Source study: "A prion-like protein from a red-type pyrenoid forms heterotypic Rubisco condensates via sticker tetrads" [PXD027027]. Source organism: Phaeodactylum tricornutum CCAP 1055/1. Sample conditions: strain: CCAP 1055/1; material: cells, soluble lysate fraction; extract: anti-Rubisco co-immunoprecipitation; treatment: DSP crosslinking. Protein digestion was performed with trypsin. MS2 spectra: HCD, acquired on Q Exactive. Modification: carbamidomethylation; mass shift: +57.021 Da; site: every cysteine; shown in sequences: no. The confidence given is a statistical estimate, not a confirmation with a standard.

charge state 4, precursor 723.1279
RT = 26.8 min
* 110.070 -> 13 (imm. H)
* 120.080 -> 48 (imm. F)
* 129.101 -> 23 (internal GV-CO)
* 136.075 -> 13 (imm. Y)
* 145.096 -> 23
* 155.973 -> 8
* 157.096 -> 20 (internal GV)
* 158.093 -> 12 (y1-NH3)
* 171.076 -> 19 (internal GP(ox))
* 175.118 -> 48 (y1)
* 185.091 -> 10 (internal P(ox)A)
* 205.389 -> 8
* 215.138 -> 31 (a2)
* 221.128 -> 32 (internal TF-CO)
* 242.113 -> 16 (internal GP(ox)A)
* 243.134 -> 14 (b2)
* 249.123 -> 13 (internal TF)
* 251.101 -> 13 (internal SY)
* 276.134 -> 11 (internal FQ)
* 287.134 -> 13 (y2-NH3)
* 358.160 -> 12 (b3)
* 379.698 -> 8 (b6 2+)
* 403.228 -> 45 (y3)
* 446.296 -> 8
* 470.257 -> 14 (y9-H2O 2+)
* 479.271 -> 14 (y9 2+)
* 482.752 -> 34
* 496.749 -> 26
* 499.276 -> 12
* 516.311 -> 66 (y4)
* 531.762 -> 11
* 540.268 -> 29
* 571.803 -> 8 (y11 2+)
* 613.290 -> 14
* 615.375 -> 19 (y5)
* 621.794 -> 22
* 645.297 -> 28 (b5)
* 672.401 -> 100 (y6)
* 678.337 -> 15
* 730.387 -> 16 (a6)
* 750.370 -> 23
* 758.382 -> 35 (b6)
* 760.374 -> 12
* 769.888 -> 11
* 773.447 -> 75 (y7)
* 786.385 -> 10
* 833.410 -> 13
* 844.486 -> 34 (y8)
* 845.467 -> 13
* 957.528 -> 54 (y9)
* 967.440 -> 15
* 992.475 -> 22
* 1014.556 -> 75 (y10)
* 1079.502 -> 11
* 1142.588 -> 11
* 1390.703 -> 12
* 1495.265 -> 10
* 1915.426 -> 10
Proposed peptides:
- LEDMRIP(ox)HSYLKTFQGP(ox)ATGVIVER: 60%
- LEDMRIPH(ox)SYLKTFQGP(ox)ATGVIVER: 30%
Protein: Ribulose bisphosphate carboxylase large chain (rbcL, Q9TK52)
Residues: 139-163
Measured neutral mass: 2888.482 Da